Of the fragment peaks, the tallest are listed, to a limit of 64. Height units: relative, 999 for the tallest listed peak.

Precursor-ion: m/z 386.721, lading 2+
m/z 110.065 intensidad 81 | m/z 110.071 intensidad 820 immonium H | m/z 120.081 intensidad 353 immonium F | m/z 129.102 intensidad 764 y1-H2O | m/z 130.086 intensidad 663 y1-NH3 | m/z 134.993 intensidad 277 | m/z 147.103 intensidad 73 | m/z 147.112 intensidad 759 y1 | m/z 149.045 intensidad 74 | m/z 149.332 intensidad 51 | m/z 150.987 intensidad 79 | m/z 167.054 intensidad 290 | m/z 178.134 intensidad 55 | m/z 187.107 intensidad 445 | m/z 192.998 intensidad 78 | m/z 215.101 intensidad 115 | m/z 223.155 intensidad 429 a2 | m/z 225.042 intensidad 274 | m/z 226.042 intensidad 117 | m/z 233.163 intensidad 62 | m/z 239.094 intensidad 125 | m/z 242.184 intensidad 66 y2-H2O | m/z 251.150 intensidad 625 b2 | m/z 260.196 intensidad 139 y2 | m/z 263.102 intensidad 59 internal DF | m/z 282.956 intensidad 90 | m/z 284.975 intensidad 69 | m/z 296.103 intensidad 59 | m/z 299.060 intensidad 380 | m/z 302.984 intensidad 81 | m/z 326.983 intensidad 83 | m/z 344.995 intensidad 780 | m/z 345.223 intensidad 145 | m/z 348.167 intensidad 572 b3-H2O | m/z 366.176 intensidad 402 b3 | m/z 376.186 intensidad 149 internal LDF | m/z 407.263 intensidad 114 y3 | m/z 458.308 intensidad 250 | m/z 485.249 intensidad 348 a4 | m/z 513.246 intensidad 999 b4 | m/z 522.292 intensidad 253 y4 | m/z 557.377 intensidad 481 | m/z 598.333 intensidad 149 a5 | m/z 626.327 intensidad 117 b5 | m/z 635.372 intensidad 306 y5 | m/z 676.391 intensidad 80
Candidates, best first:
#1 HLDFLK [near certain]
PTMs: none
Share of listed intensity explained: 63%
Cleavages seen: 5 of 5
Order not shown by the fragments: none

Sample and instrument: The analysed material came from Homo sapiens. Proteins were digested with trypsin. Fragmentation | HCD.